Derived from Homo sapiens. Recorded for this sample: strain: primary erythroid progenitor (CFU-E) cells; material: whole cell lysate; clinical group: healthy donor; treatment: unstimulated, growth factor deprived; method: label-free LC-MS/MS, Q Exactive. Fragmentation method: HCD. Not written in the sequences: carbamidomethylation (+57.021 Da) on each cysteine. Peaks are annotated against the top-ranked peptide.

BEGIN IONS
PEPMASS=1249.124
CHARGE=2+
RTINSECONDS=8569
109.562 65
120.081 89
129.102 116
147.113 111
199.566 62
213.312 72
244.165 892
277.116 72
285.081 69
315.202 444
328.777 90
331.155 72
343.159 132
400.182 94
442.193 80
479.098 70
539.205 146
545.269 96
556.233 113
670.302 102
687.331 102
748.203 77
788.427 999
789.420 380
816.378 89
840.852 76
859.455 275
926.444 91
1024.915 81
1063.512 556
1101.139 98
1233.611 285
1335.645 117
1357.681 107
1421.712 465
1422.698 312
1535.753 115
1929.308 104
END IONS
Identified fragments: 147.113 y1 | 244.165 y2 | 315.202 y3 | 788.427 y8 | 859.455 y9 | 1063.512 y11 | 1233.611 y13 | 1421.712 y15 | 687.331 b7 | 129.102 y1-H2O | 442.193 b5-NH3 | 556.233 b6-H2O | 670.302 b7-NH3 | 816.378 b8-H2O | 277.116 FE internal | 343.159 LND internal | 400.182 GLND internal | 545.269 PGGYVA internal | 120.081 imm F
Leading candidate: SSGLNDLFELSTGIGM(ox)APGGYVAPK
Confidence in the match: high, 90%
Intensity explained: 70% | Protein: AP-2 complex subunit beta (AP2B1, P63010) | Taxon: Homo sapiens | Neutral mass: 2496.233 Da